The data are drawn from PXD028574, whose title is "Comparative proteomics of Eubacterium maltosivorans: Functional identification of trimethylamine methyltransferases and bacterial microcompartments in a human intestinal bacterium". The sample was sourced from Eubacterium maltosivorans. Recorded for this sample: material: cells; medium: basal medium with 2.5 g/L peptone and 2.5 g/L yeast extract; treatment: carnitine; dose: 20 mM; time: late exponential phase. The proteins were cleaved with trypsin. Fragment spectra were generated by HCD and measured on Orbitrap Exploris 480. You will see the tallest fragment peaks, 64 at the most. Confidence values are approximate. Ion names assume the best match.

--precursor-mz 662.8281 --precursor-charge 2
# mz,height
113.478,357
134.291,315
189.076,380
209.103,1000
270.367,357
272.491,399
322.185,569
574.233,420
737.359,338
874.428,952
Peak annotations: 874.428 = y_8; 209.103 = b_2; 322.185 = b_3
First choice: AHLEPEIDSASR (0.90)
Modified residues: none | Monoisotopic mass: 1323.6419 Da | Mass error: -0.2 ppm | Intensity explained: 50% | Backbone bonds with an ion: 3 of 11 | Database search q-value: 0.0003 | Organism: Eubacterium maltosivorans | Neutral mass: 1323.642 Da | Order not shown by the fragments: A1-H2, P5-R12